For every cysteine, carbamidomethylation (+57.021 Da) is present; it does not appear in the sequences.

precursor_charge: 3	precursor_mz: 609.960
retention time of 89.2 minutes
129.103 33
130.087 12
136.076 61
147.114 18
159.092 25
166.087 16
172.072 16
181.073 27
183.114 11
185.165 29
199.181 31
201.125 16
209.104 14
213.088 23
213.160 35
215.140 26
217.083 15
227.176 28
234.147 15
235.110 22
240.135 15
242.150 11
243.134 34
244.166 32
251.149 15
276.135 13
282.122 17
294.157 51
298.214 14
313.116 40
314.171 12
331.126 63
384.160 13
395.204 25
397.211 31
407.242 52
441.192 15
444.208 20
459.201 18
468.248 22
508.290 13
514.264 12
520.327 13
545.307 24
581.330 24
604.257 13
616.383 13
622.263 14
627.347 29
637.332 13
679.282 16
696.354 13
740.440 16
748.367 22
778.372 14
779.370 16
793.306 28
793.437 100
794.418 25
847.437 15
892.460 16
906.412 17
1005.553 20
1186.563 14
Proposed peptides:
1. HAYSYGNLEPDLSFSK [very strong, 99%]
Formula: C83H118N20O27; Protein match: Fe2OG dioxygenase domain-containing protein (NEMVEDRAFT_v1g234891, A7S477); Location: 469-484; Protein's organism: Nematostella vectensis; Precursor neutral mass: 1826.858 Da; Order taken from the database: H1-A2, Y3-S4, N7-L8, S13-F14
Peak annotations: {"129.103": "y1-H2O", "130.087": "y1-NH3", "136.076": "imm. Y", "147.114": "y1", "209.104": "b2", "234.147": "y2", "397.211": "y7^2", "441.192": "b4-H2O", "459.201": "b4", "468.248": "y4", "581.330": "y5", "604.257": "b5-H2O", "622.263": "b5", "679.282": "b6", "696.354": "y6", "906.412": "b8"}

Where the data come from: Sample from Nematostella vectensis. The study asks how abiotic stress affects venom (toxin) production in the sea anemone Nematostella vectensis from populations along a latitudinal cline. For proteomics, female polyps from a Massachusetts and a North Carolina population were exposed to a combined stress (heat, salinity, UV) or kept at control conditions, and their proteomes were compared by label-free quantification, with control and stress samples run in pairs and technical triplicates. The sample: material: whole polyps (3 females pooled); strain: North Carolina population; treatment: control (20 °C, normal conditions). The protein sample was treated with trypsin for digestion. Instrument = Q Exactive; fragmentation = HCD.